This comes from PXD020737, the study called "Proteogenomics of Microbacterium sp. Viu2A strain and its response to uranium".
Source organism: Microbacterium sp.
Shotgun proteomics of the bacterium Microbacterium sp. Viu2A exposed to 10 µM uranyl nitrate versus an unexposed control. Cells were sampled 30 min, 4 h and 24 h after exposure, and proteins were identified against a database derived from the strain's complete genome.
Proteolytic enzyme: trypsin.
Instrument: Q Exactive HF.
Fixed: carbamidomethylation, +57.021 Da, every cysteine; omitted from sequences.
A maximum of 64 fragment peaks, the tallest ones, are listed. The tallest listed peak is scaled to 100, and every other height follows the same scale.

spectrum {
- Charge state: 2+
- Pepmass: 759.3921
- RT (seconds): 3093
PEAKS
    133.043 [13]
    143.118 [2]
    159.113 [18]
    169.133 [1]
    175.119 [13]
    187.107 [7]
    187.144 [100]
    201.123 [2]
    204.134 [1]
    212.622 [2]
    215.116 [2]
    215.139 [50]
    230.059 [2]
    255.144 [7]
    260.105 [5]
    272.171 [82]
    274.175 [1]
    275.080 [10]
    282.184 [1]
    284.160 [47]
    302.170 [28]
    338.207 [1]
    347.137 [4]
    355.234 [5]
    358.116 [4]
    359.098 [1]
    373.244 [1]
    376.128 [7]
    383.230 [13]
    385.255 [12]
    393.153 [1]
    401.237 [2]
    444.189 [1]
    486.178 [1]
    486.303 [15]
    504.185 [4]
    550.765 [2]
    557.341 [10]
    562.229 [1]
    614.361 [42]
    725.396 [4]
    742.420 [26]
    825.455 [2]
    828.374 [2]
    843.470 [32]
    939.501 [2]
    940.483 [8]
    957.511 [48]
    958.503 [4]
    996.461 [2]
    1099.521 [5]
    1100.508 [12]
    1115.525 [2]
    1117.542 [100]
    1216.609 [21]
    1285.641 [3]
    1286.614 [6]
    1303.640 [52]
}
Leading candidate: TLSVCNTQGATIPR
Match confidence: confident
Calculated mass: 1516.7668 Da
Error: +1.9 ppm
Cleavages seen: 12 of 13
Protein: Glutamine--fructose-6-phosphate transaminase (Isomerizing) (glmS, A0ACD4B807)
Residues the ladder does not order: T1-L2
Annotation:
- 175.119: y1
- 272.171: y2
- 385.255: y3
- 486.303: y4
- 557.341: y5
- 614.361: y6
- 742.420: y7
- 843.470: y8
- 957.511: y9
- 1117.542: y10
- 1216.609: y11
- 1303.640: y12
- 215.139: b2
- 302.170: b3
- 401.237: b4
- 255.144: y2-NH3
- 725.396: y7-NH3
- 825.455: y8-H2O
- 939.501: y9-H2O
- 940.483: y9-NH3
- 1099.521: y10-H2O
- 1100.508: y10-NH3
- 550.765: y10-NH3²⁺
- 1285.641: y12-H2O
- 1286.614: y12-NH3
- 284.160: b3-H2O
- 383.230: b4-H2O
- 187.144: a2
- 274.175: a3
- 373.244: a4
- 159.113: internal-SV-CO
- 187.107: internal-SV
- 201.123: internal-LS
- 260.105: internal-VC
- 275.080: internal-CN
- 347.137: internal-SVC
- 358.116: internal-CNT-H2O
- 376.128: internal-CNT
- 504.185: internal-CNTQ
- 133.043: immonium C(cam)